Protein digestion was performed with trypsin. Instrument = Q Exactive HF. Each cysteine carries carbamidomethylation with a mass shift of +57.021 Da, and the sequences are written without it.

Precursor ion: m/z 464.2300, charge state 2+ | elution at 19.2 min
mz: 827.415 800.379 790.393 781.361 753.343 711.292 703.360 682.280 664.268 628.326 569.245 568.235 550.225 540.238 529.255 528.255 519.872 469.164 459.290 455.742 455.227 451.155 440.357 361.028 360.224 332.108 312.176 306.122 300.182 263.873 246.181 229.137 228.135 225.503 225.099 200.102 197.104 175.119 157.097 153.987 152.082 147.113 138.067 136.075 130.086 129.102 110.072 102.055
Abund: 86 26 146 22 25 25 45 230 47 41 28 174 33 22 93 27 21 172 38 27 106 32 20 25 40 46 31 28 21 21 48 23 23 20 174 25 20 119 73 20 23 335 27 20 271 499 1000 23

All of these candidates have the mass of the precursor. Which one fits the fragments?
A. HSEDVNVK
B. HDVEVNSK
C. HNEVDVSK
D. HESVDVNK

HSEDVNVK, labeled A. The matched b and y ions number 11 for A, 3 for B, 3 for C and 5 for D.

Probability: 99%
Identified fragments:
110.072	Imm-H
129.102	y(1)-H2O
147.113	y(1)
130.086	y(1)-NH3
682.280	b(6)
568.235	b(5)
225.099	b(2)
469.164	b(4)
790.393	y(7)
455.227	precursor-H2O++
246.181	y(2)
664.268	b(6)-H2O
332.108	internal SED
703.360	y(6)
360.224	y(3)
459.290	y(4)
550.225	b(5)-H2O
451.155	b(4)-H2O
102.055	Imm-E
781.361	b(7)
540.238	a(5)
197.104	a(2)